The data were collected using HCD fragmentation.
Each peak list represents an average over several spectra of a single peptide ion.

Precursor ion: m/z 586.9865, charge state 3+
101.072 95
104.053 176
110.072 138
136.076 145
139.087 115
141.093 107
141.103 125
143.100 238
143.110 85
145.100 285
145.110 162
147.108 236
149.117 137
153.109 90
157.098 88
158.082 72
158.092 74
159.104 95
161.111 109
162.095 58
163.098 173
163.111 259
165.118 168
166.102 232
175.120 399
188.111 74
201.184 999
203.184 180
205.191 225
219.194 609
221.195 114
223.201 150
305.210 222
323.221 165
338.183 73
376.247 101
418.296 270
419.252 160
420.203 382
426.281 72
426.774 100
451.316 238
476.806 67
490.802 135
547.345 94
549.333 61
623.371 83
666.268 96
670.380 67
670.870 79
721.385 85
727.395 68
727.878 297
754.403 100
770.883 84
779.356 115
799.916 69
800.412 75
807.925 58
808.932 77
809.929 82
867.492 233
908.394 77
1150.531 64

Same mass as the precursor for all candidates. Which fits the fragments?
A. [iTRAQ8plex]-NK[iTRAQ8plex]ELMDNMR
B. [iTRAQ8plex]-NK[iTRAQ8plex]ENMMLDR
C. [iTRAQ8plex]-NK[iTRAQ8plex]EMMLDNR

Pick A, [iTRAQ8plex]-NK[iTRAQ8plex]ELMDNMR.

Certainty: near certain
Assignments: y1 175.120, y3 420.203, cleaved tag 305.210, imm M 104.053, b1 419.252, b3^2 490.802, y6 779.356, y5 666.268, b4^2 547.345, b6^2 13C 670.870, y7 908.394, y1-NH3 158.092, b2^2 426.281, b7^2 727.395, b6^2 670.380